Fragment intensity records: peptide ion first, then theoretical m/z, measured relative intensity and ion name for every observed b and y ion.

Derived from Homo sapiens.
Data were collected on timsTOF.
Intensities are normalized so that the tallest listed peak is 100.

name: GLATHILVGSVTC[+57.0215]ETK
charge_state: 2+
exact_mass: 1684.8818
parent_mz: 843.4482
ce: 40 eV
mz: [480.257,593.341,638.281,706.425,737.350,805.493,862.515,881.403,980.472,1093.556,1206.640,1309.693,1343.699]
i: [100,35,48,35,42,36,24,33,29,19,18,27,19]
annotation: ["b5","b6","y5","b7","y6","b8","b9","y8","y9","y10","y11","b13","y12"]

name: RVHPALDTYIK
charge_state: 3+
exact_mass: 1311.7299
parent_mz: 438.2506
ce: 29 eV
mz: [256.177,260.197,281.166,393.236,395.222,423.260,490.288,524.308,561.326,639.335,674.410,752.419,789.437,823.456,890.484,920.509,1053.548]
i: [45,37,45,89,68,25,27,53,100,28,39,56,22,39,61,28,15]
annotation: ["b2","y2","b5^2","b3","b7^2","y3","b4","y4","b5","y5","b6","y6","b7","y7","b8","y8","b9"]

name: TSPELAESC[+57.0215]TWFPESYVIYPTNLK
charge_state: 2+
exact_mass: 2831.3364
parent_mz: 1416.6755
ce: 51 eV
mz: [572.340,735.404,815.378,848.488,975.409,1076.456,1262.536,1409.604,1423.747,1570.815]
i: [75,69,37,100,27,35,84,77,49,51]
annotation: ["y5","y6","b8","y7","b9","b10","b11","b12","y12","y13"]

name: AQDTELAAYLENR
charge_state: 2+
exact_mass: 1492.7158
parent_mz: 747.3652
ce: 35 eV
mz: [289.162,416.178,418.204,531.289,545.220,658.304,694.352,729.341,765.389,800.378,836.426,949.510,1076.526,1078.553,1179.600,1294.627,1319.611]
i: [48,29,75,31,100,63,58,49,48,22,78,53,47,48,35,46,24]
annotation: ["y2","b4","y3","y4","b5","b6","y5","b7","y6","b8","y7","y8","b10","y9","y10","y11","b12"]

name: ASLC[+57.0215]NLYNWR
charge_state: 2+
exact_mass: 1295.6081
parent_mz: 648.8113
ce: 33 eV
mz: [361.198,475.241,638.305,659.318,751.389,865.432,1025.462,1138.546,1225.578]
i: [34,31,91,24,37,100,29,37,20]
annotation: ["y2","y3","y4","b6","y5","y6","y7","y8","y9"]

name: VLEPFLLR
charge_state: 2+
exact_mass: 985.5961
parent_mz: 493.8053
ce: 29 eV
mz: [342.202,401.287,548.355,645.408,774.451,887.535]
i: [30,60,33,100,77,30]
annotation: ["b3","y3","y4","y5","y6","y7"]

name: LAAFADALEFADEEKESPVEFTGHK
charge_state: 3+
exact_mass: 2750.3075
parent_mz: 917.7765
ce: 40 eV
mz: [256.166,341.193,403.234,474.271,589.298,589.309,629.825,660.335,718.352,773.419,816.381,851.900,919.428,925.434,989.955,1001.505,1046.497,1049.530,1082.010,1082.016,1130.548,1139.529,1175.048,1248.582,1284.100,1303.108,1319.619,1631.755]
i: [48,47,43,62,24,65,34,45,26,29,17,55,100,55,57,33,33,57,40,60,21,62,89,57,37,22,30,21]
annotation: ["b3","y3","b4","b5","b6","y5","y11^2","b7","y6","b8","y14^2","y15^2","b17^2","y16^2","y17^2","y9","y18^2","b10","b20^2","y19^2","y10","y20^2","y21^2","y22^2","y23^2","b24^2","y24^2","y14"]

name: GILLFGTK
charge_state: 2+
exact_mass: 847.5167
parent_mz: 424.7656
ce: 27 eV
mz: [248.160,284.197,305.182,397.281,452.250,565.334,678.419]
i: [16,7,36,15,83,59,100]
annotation: ["y2","b3","y3","b4","y4","y5","y6"]

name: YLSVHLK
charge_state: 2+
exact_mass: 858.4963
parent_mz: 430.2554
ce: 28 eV
mz: [260.197,277.155,397.256,496.324,583.356,696.440,713.398]
i: [21,35,30,27,100,55,21]
annotation: ["y2","b2","y3","y4","y5","y6","b6"]

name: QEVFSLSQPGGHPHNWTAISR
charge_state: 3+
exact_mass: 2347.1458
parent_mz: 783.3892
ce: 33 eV
mz: [258.108,357.177,504.245,541.281,591.277,634.307,638.321,666.831,704.361,715.358,733.399,779.387,791.393,822.903,879.445,901.424,919.452,922.961,996.495,1044.008,1046.030,1081.554,1110.551,1429.708]
i: [38,27,51,58,43,46,44,18,36,100,31,50,25,56,21,26,34,97,41,22,53,34,30,21]
annotation: ["b2","b3","b4","y9^2","b5","b12^2","y11^2","y12^2","b6","y13^2","y6","y14^2","b7","y15^2","y16^2","b16^2","b8","y17^2","y18^2","b19^2","y19^2","y9","y20^2","y13"]

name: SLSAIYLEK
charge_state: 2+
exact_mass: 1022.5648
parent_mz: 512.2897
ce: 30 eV
mz: [201.123,276.155,359.193,389.239,552.303,635.340,665.387,736.424,823.456,936.540]
i: [34,21,39,21,18,8,14,15,100,14]
annotation: ["b2","y2","b4","y3","y4","b6","y5","y6","y7","y8"]

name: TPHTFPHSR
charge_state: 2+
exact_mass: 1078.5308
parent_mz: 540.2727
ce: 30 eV
mz: [262.151,399.210,437.214,496.263,584.283,643.331,681.336,744.379,818.394,881.438,905.426,978.490]
i: [71,60,90,99,40,100,66,52,35,63,77,35]
annotation: ["y2","y3","b4","y4","b5","y5","b6","y6","b7","y7","b8","y8"]

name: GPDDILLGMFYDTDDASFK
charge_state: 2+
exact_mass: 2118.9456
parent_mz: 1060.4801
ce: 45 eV
mz: [381.213,385.135,452.250,498.219,567.277,611.304,682.304,724.388,781.409,783.352,898.379,912.450,1059.518,1061.442,1208.511,1222.581,1339.551,1396.573,1509.657]
i: [46,33,57,22,40,100,55,56,44,38,47,76,36,58,55,60,48,67,30]
annotation: ["y3","b4","y4","b5","y5","b6","y6","b7","b8","y7","y8","b9","b10","y9","y10","b11","y11","y12","y13"]